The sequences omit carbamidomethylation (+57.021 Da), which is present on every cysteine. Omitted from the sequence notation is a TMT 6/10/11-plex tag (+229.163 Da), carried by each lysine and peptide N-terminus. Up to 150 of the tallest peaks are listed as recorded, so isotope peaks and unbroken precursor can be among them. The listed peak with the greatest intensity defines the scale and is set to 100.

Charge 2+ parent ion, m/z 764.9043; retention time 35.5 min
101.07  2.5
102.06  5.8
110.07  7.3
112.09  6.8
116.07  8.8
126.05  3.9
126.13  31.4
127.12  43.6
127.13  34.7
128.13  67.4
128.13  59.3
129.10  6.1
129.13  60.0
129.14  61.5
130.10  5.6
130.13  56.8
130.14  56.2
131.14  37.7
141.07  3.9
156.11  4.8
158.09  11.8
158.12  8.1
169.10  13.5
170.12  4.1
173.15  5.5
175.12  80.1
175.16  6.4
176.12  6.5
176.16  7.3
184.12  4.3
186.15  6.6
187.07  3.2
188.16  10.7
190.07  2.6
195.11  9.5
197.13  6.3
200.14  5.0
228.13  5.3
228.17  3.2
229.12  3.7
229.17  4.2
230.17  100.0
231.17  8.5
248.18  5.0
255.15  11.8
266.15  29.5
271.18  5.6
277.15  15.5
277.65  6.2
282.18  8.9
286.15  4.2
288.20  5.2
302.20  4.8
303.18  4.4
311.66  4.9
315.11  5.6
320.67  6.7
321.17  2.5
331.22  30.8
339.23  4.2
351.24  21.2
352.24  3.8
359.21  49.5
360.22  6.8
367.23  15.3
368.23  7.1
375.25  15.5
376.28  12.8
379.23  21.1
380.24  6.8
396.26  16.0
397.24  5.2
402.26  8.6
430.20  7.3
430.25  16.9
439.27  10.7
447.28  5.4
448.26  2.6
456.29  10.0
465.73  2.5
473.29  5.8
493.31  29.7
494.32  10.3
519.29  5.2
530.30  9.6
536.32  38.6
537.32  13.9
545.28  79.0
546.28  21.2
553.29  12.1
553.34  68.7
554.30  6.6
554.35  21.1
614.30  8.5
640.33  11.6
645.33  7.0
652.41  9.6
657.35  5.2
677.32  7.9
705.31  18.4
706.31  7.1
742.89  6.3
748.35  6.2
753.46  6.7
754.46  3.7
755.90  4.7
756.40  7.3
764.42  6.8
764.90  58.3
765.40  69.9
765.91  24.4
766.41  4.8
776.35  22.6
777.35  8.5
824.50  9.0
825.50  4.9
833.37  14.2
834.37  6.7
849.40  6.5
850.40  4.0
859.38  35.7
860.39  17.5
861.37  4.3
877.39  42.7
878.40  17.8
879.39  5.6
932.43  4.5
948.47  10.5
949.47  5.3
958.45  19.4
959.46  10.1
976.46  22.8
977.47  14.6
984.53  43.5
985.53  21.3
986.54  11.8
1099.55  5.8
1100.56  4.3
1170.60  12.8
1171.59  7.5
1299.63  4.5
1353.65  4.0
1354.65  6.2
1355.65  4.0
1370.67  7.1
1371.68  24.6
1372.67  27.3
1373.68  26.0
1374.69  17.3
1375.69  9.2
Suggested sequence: EADCATVPPAIR
Conf.: 0.99
Close rivals: none found
Modifications: only the fixed ones | Theoretical neutral mass: 1527.7918 Da | Share of listed intensity explained: 75% | Bond coverage: 10 of 11 | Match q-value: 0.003 | Protein: Succinate dehydrogenase [ubiquinone] flavoprotein subunit, mitochondrial (Sdha, Q8K2B3) | Neutral mass: 1527.794 Da | Peptide ends: one end was not made by the enzyme | Stretches of unproven order: P9-A10
Identified fragments:
  102.06 immonium E
  112.09 immonium R-17
  126.13 reporter ion
  127.12 reporter ion
  127.13 reporter ion
  128.13 reporter ion
  128.13 reporter ion
  129.13 reporter ion
  129.14 reporter ion
  130.13 reporter ion
  130.14 reporter ion
  131.14 reporter ion
  158.09 y1-17
  169.10 int PA
  175.12 y1
  176.12 y1 isotope
  187.07 int AD
  195.11 int PP
  197.13 int VP
  230.17 whole tag
  231.17 whole tag isotope
  266.15 int PPA
  271.18 y2-17
  282.18 int PAI
  288.20 y2
  331.22 a1
  359.21 b1
  360.22 b1 isotope
  379.23 int PPAI
  380.24 int PPAI isotope
  402.26 a2
  430.25 b2
  439.27 y4-17
  456.29 y4
  536.32 y5-17
  537.32 y5-17 isotope
  545.28 b3
  546.28 b3 isotope
  553.34 y5
  554.35 y5 isotope
  652.41 y6
  677.32 a4
  705.31 b4
  706.31 b4 isotope
  748.35 a5
  753.46 y7
  754.46 y7 isotope
  755.90 precursor-18^2
  756.40 precursor-18^2 isotope
  764.90 precursor^2
  765.40 precursor^2 isotope
  765.91 precursor^2 2nd isotope
  766.41 precursor^2 3rd isotope
  776.35 b5
  777.35 b5 isotope
  824.50 y8
  825.50 y8 isotope
  849.40 a6
  850.40 a6 isotope
  859.38 b6-18
  860.39 b6-18 isotope
  877.39 b6
  878.40 b6 isotope
  879.39 b6 2nd isotope
  948.47 a7
  958.45 b7-18
  959.46 b7-18 isotope
  976.46 b7
  977.47 b7 isotope
  984.53 y9
  985.53 y9 isotope
  986.54 y9 2nd isotope
  1099.55 y10
  1100.56 y10 isotope
  1170.60 y11
  1171.59 y11 isotope

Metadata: Sample from Mus musculus. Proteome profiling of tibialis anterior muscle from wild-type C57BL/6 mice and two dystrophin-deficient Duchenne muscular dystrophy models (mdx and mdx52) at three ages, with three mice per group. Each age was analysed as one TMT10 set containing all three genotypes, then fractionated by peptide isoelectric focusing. Proteolysis: trypsin. Fragmentation: HCD; instrument: Q Exactive.